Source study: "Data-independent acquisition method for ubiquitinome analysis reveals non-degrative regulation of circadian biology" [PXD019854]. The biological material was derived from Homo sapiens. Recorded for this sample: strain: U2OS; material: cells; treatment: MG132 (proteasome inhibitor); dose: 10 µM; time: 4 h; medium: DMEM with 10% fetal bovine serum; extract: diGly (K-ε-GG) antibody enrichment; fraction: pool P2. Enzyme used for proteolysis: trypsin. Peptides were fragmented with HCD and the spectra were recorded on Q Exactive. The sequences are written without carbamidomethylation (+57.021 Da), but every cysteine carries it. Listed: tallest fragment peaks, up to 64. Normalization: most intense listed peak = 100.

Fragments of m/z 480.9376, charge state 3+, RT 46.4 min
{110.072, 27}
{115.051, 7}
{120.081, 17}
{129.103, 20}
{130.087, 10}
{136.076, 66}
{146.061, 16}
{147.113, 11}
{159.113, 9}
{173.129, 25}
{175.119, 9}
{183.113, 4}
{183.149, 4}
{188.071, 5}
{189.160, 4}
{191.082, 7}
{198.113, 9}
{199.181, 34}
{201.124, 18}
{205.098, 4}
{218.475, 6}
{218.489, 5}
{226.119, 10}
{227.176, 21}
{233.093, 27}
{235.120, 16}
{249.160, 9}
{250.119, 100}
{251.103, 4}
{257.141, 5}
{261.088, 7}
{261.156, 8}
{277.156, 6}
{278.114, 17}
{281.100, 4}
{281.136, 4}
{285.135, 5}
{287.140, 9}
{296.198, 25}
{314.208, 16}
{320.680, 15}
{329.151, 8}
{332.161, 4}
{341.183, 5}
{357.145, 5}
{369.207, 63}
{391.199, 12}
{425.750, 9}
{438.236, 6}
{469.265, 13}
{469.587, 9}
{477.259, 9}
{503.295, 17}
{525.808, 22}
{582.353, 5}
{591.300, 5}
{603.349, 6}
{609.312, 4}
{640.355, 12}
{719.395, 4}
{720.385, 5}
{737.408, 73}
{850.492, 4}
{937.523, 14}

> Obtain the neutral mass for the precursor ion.
By the relation M = (m/z − 1.00728) × 3, M is 1439.791 Da.

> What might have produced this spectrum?
NYLLSLPHK[+114.0429]NK
Match confidence: 99%
Other contenders: -

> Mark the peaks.
immonium H = 110.072 | y(1)-H2O = 129.103 | y(1)-NH3 = 130.087 | immonium Y = 136.076 | y(1) = 147.113 | LS-CO internal = 173.129 | LS-H2O internal = 183.113 | LL-CO internal = 199.181 | LS internal = 201.124 | LL internal = 227.176 | PH internal = 235.120 | YL-CO internal = 249.160 | a(2) = 250.119 | b(2)-NH3 = 261.088 | y(2) = 261.156 | YL internal = 277.156 | b(2) = 278.114 | LLS-H2O internal = 296.198 | LLS internal = 314.208 | y(4)++ = 320.680 | y(5)++ = 369.207 | b(3) = 391.199 | y(6)++ = 425.750 | y(7)++ = 469.265 | PHK[+114.0429] internal = 477.259 | y(3) = 503.295 | y(8)++ = 525.808 | y(9)++ = 582.353 | PHK[+114.0429]N internal = 591.300 | y(4) = 640.355 | y(5)-NH3 = 720.385 | y(5) = 737.408 | y(6) = 850.492 | y(7) = 937.523

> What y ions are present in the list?
y1, y2, y3, y4, y5, y6, y7, y8 and y9.

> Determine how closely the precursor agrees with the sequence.
Referenced to the computed m/z of 480.9368, the error is +1.7 ppm.

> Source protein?
Mitogen-activated protein kinase 1 (MAPK1, P28482), residues 262 to 272.

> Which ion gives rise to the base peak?
Identity of m/z 250.119: a(2) - the first 2 residues (NY), charge 1+, minus CO.